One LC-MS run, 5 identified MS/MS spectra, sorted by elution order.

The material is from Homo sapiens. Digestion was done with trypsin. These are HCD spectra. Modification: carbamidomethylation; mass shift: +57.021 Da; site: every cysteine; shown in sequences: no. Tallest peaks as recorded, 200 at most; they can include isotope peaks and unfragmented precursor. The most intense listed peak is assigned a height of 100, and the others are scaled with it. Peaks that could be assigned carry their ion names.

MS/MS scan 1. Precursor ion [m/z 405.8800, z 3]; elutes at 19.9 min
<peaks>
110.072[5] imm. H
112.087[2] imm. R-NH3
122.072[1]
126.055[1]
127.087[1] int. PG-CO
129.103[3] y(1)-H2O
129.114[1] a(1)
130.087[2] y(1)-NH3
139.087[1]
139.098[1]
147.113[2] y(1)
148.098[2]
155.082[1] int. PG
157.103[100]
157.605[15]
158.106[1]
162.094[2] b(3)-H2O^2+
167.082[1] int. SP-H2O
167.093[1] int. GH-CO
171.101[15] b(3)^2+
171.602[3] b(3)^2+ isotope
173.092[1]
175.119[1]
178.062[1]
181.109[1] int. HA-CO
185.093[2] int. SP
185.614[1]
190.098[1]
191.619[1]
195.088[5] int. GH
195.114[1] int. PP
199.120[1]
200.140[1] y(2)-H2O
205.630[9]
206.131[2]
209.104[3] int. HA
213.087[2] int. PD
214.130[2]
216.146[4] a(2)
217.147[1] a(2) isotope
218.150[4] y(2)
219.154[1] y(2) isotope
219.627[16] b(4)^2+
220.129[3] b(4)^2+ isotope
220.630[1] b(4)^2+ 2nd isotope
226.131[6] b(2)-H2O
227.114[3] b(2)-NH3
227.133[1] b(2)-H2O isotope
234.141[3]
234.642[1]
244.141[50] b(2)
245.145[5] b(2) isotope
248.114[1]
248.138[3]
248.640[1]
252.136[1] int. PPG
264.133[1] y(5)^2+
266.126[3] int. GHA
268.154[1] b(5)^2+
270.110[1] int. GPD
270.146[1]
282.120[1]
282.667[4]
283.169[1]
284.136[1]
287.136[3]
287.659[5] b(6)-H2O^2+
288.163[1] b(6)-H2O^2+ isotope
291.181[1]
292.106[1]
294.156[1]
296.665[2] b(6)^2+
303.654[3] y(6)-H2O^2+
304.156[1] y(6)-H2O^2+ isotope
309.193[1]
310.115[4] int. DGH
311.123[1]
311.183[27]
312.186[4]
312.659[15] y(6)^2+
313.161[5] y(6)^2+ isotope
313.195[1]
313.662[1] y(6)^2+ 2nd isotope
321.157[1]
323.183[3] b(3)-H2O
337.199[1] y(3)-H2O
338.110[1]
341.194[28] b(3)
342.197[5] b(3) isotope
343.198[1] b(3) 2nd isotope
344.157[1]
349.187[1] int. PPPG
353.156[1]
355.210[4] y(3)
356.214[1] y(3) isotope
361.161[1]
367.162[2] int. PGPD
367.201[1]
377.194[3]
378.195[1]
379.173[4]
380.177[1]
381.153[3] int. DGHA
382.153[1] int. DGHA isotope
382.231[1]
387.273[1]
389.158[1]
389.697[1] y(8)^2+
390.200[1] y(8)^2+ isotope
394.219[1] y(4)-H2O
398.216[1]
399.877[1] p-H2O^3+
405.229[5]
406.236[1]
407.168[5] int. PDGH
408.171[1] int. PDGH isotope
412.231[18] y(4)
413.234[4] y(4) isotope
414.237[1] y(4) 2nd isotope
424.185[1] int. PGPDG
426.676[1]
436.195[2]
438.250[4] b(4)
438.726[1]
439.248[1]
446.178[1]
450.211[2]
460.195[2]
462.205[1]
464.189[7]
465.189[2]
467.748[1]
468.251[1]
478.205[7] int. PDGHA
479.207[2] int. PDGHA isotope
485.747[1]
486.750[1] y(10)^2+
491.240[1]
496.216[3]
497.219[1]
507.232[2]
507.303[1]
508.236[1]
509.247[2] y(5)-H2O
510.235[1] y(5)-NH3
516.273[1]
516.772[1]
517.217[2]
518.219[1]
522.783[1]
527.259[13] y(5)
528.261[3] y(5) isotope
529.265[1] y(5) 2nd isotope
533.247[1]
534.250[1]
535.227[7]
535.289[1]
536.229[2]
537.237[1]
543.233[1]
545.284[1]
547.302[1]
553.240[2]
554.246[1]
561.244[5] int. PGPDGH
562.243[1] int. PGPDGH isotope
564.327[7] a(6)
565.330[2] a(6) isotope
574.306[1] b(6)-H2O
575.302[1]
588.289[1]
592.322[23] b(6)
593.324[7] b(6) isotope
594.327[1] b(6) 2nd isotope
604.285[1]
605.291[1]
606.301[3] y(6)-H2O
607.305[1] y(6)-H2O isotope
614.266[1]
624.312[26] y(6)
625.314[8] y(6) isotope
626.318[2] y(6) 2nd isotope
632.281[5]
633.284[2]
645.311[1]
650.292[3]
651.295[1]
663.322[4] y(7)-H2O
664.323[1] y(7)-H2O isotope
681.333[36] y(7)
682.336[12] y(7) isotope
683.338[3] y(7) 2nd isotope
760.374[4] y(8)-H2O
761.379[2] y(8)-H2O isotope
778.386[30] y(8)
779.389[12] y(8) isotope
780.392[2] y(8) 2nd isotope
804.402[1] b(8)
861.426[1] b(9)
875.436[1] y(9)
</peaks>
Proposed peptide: RSPPPGPDGHAK - 99%
Modified residues: none | Formula: C52H82N18O16 | Share of listed intensity explained: 64%

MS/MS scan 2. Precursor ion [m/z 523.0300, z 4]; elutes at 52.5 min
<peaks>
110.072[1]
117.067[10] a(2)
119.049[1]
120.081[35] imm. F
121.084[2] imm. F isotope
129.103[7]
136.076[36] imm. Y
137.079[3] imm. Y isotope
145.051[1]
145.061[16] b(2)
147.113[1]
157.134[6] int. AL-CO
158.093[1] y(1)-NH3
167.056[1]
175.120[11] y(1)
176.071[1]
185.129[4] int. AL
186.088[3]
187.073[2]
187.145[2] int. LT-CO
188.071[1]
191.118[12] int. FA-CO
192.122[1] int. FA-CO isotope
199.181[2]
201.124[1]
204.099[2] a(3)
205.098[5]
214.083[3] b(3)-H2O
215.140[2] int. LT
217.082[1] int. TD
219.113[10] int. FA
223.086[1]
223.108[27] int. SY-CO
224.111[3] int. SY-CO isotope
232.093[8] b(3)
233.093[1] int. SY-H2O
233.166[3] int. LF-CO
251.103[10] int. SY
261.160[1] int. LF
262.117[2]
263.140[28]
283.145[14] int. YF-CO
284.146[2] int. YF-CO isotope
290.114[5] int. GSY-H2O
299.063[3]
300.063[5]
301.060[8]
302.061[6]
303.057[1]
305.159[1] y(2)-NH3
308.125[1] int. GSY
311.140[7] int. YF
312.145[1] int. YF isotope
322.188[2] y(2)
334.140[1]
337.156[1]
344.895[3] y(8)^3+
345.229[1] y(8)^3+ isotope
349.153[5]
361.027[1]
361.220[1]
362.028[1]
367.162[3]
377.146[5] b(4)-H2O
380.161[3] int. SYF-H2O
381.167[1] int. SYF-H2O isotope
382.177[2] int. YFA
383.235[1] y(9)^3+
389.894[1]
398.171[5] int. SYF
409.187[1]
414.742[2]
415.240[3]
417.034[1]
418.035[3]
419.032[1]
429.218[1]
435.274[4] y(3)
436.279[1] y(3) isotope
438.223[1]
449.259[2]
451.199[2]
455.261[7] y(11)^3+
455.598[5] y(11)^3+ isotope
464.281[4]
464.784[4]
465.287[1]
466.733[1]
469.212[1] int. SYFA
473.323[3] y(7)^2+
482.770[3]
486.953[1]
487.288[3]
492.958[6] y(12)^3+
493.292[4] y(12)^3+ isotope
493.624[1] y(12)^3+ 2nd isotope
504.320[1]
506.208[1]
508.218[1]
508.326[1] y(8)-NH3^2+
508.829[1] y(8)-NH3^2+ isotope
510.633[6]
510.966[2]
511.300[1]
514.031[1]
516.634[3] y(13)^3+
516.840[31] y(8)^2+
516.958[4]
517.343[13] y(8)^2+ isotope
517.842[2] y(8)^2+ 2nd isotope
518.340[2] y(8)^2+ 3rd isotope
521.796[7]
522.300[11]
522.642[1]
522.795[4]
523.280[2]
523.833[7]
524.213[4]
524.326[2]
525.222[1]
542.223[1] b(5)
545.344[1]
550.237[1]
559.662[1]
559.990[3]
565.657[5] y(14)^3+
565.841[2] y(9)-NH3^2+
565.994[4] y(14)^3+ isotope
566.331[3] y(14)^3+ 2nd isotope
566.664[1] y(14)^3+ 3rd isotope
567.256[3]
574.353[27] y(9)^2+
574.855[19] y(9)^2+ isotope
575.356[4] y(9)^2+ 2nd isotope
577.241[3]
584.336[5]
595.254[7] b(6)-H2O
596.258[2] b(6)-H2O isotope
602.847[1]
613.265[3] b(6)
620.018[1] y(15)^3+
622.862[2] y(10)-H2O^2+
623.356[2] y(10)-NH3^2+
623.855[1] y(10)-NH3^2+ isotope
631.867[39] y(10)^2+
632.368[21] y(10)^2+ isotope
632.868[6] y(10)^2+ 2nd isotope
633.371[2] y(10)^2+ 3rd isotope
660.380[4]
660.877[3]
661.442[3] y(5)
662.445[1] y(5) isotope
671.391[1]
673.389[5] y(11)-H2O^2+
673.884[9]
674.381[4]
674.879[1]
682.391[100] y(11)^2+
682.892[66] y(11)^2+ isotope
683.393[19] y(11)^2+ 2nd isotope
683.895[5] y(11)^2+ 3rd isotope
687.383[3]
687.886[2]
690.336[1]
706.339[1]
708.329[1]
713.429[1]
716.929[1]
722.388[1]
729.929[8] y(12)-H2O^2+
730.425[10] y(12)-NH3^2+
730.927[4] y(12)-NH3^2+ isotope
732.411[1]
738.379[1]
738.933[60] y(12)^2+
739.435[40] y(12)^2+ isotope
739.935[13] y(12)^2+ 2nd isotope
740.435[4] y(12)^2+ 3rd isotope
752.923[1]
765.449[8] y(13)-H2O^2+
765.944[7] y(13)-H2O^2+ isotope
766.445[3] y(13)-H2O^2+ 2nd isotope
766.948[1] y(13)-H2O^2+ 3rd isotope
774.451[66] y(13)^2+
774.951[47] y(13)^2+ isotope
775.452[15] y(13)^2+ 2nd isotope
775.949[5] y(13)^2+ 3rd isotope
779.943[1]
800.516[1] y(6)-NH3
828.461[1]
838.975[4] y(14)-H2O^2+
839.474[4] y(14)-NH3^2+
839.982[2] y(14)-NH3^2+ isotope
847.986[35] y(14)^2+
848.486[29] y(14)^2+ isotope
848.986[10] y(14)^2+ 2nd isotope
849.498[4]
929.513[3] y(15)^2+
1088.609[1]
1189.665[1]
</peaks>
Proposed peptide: SGSYFALTDDSKRLILFR - 90%
Modified residues: none | Formula: C95H149N25O28 | Share of listed intensity explained: 82%

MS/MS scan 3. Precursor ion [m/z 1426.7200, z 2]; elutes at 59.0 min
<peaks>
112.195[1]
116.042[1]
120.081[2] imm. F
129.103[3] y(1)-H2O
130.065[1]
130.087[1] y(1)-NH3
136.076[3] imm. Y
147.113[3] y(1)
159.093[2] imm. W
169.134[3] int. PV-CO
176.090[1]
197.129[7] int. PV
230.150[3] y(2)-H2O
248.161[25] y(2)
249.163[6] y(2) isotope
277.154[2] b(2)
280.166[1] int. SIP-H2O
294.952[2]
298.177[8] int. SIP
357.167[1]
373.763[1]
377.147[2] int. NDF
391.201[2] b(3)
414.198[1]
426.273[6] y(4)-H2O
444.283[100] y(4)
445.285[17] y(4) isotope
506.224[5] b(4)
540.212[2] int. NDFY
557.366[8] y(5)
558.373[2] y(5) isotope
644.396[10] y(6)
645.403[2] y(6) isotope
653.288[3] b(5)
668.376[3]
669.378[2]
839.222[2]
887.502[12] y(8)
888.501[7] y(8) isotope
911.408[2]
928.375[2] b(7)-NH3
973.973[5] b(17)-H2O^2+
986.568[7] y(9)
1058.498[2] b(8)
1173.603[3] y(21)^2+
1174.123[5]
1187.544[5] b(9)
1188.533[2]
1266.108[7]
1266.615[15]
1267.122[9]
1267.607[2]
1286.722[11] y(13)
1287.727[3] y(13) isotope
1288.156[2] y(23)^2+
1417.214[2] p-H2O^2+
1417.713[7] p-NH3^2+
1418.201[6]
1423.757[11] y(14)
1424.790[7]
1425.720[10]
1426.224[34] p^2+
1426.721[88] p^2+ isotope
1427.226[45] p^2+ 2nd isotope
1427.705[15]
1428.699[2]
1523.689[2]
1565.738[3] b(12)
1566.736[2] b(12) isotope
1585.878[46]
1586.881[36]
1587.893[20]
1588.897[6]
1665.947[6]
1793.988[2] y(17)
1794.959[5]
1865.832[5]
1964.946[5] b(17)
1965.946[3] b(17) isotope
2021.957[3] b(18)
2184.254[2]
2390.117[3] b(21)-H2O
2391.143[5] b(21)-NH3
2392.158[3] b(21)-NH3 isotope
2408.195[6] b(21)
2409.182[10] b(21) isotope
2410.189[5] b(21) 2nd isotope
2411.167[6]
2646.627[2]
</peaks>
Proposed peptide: YLNDFYELELQHGSGVVGWSIPVTK via the M+1 peak - 90%
Modified residues: none | Formula: C133H195N31O39 | Share of listed intensity explained: 69%

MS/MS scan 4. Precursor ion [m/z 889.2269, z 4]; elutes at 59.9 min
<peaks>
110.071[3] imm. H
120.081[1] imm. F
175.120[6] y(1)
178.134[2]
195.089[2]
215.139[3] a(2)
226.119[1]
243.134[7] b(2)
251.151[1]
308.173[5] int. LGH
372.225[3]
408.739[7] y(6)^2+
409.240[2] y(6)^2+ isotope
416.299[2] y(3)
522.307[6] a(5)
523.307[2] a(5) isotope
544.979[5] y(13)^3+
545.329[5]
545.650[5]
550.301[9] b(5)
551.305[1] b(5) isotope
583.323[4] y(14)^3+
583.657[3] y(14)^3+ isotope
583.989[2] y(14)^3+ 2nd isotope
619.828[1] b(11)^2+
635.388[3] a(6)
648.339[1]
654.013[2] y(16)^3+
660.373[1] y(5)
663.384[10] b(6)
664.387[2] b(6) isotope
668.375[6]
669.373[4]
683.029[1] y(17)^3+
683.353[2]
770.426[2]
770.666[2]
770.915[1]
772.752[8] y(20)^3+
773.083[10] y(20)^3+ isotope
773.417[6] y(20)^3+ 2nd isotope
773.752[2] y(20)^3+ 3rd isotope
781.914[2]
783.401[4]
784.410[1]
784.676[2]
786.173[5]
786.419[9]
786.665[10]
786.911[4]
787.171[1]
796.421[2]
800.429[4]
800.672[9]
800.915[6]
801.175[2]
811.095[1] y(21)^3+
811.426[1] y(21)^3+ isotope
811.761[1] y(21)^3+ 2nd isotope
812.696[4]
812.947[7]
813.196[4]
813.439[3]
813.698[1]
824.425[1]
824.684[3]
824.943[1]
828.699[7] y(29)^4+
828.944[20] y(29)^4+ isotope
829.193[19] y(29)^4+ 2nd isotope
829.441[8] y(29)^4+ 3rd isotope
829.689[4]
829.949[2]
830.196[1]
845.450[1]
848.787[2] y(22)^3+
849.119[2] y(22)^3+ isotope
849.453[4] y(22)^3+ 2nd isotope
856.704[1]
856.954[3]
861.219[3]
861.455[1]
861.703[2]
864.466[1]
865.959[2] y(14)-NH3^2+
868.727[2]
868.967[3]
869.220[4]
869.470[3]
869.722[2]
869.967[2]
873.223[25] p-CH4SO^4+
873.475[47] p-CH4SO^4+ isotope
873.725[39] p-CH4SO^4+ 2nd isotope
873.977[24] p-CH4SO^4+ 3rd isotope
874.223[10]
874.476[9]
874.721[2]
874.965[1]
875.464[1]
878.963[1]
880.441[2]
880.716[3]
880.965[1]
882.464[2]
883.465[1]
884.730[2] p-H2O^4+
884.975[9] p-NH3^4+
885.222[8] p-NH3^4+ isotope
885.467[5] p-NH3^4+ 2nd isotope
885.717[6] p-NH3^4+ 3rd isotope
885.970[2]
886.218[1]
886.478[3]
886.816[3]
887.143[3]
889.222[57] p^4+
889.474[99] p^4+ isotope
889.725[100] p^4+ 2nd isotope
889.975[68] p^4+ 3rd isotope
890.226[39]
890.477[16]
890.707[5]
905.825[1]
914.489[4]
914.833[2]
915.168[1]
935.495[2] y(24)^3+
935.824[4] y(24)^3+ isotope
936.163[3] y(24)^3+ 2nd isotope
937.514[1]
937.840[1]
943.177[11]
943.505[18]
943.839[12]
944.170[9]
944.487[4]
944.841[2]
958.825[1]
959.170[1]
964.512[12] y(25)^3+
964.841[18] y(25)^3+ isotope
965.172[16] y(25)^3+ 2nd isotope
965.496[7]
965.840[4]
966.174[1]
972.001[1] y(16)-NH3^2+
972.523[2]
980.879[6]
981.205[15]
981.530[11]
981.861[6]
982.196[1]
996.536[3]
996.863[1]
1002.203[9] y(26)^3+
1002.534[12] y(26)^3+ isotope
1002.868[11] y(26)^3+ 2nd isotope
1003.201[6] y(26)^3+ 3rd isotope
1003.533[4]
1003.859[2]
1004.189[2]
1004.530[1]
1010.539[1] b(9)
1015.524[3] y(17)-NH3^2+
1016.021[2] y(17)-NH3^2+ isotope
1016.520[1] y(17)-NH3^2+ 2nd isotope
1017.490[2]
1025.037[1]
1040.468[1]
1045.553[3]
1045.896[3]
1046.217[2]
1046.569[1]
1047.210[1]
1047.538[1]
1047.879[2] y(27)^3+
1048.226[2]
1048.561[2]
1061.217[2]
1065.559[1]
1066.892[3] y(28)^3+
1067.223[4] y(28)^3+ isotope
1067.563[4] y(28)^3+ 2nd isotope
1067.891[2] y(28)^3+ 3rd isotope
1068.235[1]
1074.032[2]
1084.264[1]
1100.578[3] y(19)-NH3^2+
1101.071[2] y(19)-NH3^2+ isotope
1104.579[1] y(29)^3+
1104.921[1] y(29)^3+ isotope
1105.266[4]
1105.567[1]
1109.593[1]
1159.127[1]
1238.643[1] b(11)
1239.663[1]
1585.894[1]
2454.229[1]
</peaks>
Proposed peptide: LELGHLSM(ox)LLDVAVSPDDRFILTADRDEKIR - 99%
Modified residues: oxidation on M8 | Formula: C155H257N43O50S | Share of listed intensity explained: 65%

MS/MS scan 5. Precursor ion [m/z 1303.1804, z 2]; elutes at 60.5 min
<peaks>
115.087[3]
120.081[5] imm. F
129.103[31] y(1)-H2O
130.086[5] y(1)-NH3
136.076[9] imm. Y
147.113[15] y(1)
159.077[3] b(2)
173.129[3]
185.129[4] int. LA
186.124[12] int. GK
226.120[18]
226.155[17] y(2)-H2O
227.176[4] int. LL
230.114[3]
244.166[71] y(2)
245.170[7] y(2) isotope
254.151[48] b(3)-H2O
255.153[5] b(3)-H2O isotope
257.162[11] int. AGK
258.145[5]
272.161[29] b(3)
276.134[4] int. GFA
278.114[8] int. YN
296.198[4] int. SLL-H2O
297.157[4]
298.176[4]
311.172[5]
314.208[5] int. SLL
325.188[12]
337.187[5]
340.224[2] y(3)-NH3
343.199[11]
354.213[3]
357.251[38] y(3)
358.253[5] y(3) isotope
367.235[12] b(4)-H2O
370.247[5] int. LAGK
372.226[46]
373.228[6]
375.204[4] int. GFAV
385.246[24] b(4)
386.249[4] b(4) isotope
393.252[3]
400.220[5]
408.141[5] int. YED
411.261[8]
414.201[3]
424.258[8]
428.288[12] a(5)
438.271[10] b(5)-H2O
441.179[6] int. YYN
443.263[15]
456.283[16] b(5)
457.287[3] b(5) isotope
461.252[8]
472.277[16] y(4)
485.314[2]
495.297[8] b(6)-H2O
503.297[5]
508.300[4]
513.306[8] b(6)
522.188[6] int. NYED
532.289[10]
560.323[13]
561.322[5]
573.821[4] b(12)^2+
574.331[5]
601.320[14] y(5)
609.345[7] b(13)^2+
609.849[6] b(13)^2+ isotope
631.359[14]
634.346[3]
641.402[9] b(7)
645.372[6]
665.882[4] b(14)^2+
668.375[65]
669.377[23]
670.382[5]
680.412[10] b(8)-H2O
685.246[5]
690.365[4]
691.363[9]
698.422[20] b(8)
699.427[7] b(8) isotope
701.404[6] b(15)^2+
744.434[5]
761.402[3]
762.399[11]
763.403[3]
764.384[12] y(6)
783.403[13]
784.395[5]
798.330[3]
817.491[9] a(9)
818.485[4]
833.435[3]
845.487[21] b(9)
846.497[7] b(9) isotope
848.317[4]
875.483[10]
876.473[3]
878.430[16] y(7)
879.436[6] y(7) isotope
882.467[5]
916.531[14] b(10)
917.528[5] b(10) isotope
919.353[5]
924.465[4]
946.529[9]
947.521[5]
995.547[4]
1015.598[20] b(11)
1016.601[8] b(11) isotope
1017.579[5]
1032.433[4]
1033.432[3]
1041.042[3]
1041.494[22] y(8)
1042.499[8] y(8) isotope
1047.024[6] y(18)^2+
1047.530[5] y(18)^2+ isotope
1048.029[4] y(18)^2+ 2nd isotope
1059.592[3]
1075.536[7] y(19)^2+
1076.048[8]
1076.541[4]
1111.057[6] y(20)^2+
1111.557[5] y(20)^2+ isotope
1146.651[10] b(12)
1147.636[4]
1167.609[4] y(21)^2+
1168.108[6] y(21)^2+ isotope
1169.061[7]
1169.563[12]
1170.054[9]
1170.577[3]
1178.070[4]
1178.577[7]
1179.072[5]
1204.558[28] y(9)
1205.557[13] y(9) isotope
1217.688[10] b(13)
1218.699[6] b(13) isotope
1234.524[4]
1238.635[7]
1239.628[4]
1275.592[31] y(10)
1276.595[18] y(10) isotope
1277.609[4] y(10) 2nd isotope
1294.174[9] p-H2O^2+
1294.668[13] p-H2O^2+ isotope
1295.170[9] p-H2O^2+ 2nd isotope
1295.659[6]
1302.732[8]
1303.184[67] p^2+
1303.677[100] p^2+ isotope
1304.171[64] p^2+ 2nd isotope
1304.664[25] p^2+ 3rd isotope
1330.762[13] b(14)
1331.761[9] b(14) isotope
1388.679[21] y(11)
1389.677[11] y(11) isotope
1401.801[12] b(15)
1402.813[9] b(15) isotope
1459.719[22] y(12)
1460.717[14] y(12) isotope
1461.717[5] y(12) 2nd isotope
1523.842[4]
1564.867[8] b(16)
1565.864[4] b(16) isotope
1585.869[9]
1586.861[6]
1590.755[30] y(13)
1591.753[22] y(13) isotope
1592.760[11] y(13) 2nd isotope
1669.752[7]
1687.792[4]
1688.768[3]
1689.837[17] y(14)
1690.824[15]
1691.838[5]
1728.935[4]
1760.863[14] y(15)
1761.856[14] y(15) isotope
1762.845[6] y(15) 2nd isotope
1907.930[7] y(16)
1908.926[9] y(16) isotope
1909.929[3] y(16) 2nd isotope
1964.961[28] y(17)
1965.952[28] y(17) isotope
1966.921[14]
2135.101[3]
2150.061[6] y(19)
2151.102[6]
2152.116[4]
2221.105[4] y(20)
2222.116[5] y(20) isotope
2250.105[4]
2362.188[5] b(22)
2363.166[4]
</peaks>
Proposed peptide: ASLLAGKGFAVMALAYYNYEDLPK - 99%
Modified residues: none | Formula: C122H185N27O34S | Share of listed intensity explained: 70%